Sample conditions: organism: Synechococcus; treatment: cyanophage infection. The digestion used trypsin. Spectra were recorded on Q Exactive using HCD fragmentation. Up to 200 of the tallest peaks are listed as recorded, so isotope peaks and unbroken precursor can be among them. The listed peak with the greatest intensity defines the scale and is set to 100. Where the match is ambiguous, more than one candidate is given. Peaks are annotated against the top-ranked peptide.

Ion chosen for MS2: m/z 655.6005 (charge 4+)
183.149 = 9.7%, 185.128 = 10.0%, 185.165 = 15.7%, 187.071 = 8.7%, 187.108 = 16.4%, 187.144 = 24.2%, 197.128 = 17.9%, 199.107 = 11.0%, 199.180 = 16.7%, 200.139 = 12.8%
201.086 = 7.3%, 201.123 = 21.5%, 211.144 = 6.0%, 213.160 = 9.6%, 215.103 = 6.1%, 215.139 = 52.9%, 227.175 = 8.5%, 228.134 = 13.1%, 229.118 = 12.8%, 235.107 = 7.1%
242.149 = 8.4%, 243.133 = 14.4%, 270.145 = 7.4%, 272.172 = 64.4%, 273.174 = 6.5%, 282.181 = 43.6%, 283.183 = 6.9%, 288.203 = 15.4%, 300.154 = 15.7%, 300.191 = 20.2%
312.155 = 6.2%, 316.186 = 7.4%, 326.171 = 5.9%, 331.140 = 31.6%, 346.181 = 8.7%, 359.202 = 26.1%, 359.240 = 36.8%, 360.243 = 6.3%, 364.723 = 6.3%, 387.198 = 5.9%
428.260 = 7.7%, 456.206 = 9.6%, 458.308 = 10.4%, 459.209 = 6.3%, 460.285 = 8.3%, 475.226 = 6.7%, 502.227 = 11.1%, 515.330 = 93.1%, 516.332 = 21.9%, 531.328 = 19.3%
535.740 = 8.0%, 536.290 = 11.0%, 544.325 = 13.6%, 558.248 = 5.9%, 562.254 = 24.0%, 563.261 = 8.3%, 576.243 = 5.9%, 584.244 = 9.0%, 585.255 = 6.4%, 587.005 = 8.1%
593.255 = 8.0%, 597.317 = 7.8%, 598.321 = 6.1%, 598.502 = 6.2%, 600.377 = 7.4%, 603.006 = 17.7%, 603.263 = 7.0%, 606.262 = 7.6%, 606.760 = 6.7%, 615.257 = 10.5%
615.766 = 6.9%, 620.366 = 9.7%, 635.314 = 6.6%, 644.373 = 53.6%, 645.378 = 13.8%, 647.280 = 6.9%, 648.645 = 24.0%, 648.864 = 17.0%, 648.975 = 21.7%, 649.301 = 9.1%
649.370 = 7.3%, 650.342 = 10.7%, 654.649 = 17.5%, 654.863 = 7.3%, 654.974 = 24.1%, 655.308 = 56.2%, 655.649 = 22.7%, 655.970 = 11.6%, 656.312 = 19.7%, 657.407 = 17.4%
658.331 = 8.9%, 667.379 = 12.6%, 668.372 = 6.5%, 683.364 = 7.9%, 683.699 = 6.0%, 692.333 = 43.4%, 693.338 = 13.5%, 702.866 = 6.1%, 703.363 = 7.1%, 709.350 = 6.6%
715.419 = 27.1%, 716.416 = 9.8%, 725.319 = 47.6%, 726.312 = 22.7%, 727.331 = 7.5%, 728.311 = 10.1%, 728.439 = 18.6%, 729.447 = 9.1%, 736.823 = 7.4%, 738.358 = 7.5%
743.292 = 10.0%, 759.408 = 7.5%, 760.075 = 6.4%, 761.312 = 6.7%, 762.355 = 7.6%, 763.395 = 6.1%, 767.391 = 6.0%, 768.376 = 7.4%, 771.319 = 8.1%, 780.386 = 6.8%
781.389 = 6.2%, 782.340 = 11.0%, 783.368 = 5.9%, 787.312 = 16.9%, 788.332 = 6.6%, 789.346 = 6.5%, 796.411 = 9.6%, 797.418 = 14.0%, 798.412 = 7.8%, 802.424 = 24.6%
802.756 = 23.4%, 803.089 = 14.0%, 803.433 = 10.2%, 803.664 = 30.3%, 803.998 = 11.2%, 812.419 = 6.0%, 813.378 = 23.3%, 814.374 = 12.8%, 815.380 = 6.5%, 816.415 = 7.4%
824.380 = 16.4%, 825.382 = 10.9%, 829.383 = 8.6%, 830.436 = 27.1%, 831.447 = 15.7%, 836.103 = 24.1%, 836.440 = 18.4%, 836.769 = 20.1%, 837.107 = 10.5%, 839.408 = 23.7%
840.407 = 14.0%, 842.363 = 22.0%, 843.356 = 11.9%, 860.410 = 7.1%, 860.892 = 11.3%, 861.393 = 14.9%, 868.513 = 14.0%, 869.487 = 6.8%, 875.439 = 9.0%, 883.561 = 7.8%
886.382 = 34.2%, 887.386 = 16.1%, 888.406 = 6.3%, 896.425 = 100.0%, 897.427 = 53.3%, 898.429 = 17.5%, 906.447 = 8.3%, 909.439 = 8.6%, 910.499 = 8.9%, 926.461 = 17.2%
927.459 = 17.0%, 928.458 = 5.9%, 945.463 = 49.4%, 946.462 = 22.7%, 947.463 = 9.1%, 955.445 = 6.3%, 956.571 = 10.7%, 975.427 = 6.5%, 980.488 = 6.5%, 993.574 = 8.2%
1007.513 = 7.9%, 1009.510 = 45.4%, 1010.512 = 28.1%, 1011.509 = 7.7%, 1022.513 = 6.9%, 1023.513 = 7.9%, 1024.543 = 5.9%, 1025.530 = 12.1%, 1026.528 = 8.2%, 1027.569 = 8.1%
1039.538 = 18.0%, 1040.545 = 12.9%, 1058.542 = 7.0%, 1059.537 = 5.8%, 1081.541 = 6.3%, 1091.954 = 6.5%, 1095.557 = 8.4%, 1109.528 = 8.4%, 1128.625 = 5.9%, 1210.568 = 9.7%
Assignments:
y3 +PSR 359.20
y4 +K(cam) 544.33
y5 +L 657.41
y6 +A 728.44
y6++ 364.72
y8 +DL 956.57
y10 +TA 1128.63
y12++ +PA 648.86
y18++ 1024.54
y18+++ 683.36
y20+++ +DL 759.41
y21+++ +E 802.42
y22+++ +T 836.10
b2 +IT 215.14
b4 +ED 459.21
b9 1095.56
b2-H2O 197.13
b3-H2O 326.17
a2 187.14
a3 316.19
y12++ 13C 649.37
y18+++ 13C 683.70
y6 13C 729.45
y21+++ 13C 802.76
y21+++ 13C2 803.09
y22+++ 13C 836.44
y22+++ 13C2 836.77
y22+++ 13C3 837.11
Proposed sequence: ITEDLWTHVVEPATADLALK(cam)PSR
ID confidence: uncertain, 40%
Observed mass: 2618.373 Da